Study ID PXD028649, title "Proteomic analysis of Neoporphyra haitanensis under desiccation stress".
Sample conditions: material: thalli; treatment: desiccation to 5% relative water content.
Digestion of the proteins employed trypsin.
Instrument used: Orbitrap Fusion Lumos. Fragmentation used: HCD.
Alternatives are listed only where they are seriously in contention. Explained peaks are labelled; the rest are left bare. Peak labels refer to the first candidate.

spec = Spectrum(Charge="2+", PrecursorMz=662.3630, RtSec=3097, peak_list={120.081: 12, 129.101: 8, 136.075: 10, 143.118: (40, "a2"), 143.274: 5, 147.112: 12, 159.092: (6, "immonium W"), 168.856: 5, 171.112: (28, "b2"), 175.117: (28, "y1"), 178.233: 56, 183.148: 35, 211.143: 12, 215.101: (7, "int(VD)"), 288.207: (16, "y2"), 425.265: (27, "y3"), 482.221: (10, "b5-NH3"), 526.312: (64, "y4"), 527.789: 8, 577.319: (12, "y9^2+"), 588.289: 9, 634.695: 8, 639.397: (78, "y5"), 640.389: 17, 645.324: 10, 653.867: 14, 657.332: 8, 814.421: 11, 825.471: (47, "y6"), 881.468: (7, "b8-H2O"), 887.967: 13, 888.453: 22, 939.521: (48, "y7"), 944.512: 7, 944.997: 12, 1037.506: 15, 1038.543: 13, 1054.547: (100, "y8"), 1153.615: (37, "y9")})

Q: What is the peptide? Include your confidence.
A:
- GLVDNWLTHIR: almost certain

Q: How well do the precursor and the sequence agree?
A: The deviation from the calculated m/z of 662.3620 is +1.5 ppm.